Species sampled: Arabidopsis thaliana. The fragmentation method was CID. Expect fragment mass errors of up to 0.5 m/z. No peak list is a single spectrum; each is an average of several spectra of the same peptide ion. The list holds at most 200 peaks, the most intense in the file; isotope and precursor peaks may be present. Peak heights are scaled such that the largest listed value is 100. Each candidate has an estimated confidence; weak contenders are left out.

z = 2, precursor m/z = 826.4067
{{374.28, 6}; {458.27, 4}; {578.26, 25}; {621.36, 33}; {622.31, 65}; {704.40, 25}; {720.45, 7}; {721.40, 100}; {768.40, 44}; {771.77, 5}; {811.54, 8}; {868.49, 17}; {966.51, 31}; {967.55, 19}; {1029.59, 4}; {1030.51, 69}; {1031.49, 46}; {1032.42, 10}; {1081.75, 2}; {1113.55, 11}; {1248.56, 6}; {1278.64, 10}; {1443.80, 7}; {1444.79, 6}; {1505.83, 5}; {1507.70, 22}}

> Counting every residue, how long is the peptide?
11 amino acid residues.

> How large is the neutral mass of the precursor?
The calculation (m/z − 1.00728) × 2 returns 1650.799 Da.

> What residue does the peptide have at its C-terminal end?
Residue: lysine (K).

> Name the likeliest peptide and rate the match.
(itraq4)-DNTFVYM(ox)C(cam)GLK(itraq4)
Confidence: very strong
Also possible: -

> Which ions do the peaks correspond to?
- 621.36: y(4)
- 768.40: y(5)
- 1030.51: y(7)
- 1278.64: y(9)
- 374.28: b(2)
- 622.31: b(4)
- 721.40: b(5)
- 1248.56: b(9)
- 458.27: b(3)-NH3
- 704.40: b(5)-NH3